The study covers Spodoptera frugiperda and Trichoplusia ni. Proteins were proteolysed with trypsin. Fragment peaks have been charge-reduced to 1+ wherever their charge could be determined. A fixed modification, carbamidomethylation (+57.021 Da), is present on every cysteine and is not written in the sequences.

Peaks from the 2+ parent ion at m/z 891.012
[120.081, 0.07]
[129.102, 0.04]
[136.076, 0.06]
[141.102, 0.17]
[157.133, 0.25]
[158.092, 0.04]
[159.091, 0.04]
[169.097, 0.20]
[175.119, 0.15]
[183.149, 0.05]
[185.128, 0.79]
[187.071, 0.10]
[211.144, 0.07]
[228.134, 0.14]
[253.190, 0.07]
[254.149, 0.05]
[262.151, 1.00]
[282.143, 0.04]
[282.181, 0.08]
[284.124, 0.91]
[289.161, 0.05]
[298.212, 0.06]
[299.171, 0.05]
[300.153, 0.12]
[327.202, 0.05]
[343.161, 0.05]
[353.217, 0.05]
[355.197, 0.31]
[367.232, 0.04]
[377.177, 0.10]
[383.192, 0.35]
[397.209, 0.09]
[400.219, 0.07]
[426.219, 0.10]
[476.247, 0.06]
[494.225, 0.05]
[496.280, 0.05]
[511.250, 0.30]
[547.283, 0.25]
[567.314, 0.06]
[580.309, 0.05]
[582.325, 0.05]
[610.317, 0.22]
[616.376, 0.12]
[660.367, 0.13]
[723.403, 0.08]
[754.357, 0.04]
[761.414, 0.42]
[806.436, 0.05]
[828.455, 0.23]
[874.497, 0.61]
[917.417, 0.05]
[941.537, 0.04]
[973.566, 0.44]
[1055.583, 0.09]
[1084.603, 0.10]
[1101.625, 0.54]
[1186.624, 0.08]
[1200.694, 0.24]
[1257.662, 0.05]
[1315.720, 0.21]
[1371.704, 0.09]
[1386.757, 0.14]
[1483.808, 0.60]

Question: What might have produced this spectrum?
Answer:
  IALPADVQVITIAVDSR	secure, 99%

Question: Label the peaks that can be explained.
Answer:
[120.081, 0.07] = ?
[129.102, 0.04] = ?
[136.076, 0.06] = ?
[141.102, 0.17] = internal-PA-CO
[157.133, 0.25] = a2
[158.092, 0.04] = y1-NH3
[159.091, 0.04] = ?
[169.097, 0.20] = internal-PA
[175.119, 0.15] = y1
[183.149, 0.05] = internal-LP-CO
[185.128, 0.79] = b2
[187.071, 0.10] = internal-AD
[211.144, 0.07] = internal-LP
[228.134, 0.14] = internal-VQ
[253.190, 0.07] = ?
[254.149, 0.05] = ?
[262.151, 1.00] = y2
[282.143, 0.04] = ?
[282.181, 0.08] = internal-ALP
[284.124, 0.91] = internal-PAD
[289.161, 0.05] = ?
[298.212, 0.06] = b3
[299.171, 0.05] = ?
[300.153, 0.12] = ?
[327.202, 0.05] = internal-VQV
[343.161, 0.05] = internal-DVQ
[353.217, 0.05] = internal-ALPA
[355.197, 0.31] = ?
[367.232, 0.04] = ?
[377.177, 0.10] = y3
[383.192, 0.35] = internal-PADV
[397.209, 0.09] = internal-LPAD
[400.219, 0.07] = ?
[426.219, 0.10] = ?
[476.247, 0.06] = y4
[494.225, 0.05] = ?
[496.280, 0.05] = ?
[511.250, 0.30] = internal-PADVQ
[547.283, 0.25] = y5
[567.314, 0.06] = ?
[580.309, 0.05] = ?
[582.325, 0.05] = ?
[610.317, 0.22] = internal-PADVQV
[616.376, 0.12] = ?
[660.367, 0.13] = y6
[723.403, 0.08] = ?
[754.357, 0.04] = ?
[761.414, 0.42] = y7
[806.436, 0.05] = ?
[828.455, 0.23] = ?
[874.497, 0.61] = y8
[917.417, 0.05] = ?
[941.537, 0.04] = ?
[973.566, 0.44] = y9
[1055.583, 0.09] = ?
[1084.603, 0.10] = y10-NH3
[1101.625, 0.54] = y10
[1186.624, 0.08] = ?
[1200.694, 0.24] = y11
[1257.662, 0.05] = ?
[1315.720, 0.21] = y12
[1371.704, 0.09] = ?
[1386.757, 0.14] = y13
[1483.808, 0.60] = y14

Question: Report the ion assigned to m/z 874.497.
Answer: The ion y8 accounts for m/z 874.497: the last 8 residues (ITIAVDSR), charge 1+.

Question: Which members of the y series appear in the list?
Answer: y1, y2, y3, y4, y5, y6, y7, y8, y9, y10, y11, y12, y13 and y14.